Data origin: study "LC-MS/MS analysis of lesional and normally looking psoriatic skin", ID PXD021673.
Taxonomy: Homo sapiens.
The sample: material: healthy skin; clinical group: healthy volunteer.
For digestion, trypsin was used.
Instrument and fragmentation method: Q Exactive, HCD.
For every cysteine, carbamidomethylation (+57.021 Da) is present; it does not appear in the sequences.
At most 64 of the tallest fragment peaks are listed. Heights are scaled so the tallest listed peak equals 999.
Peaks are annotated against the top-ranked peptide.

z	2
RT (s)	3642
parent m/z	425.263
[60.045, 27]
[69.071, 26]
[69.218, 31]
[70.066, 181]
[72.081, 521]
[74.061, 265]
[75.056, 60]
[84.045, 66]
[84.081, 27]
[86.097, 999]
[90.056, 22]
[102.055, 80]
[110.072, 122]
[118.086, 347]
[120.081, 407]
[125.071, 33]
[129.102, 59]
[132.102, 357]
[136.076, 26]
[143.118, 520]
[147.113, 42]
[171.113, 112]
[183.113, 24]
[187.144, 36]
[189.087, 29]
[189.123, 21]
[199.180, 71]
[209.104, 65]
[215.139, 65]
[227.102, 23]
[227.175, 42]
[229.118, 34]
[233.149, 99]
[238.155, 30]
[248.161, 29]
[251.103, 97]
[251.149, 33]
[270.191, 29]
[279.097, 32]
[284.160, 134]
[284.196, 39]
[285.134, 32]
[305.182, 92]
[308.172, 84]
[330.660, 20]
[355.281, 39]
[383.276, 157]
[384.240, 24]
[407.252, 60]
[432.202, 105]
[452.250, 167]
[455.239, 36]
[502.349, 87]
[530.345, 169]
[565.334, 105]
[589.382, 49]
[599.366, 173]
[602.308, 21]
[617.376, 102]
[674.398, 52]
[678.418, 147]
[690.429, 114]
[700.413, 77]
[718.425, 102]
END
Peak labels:
- 60.05: imm(S)
- 74.06: imm(T)
- 86.10: imm(L/I)
- 120.08: imm(F)
- 132.10: y1
- 215.14: y2-H2O
- 233.15: y2
- 270.19: b2
- 355.28: a3
- 383.28: b3
- 502.35: a4
- 530.35: b4
- 589.38: a5
- 599.37: b5-H2O
- 617.38: b5
- 690.43: a6
- 700.41: b6-H2O
- 718.43: b6
Potential peptides:
- RLIFSTI, probability 50%
- RIIFSTL, probability 50%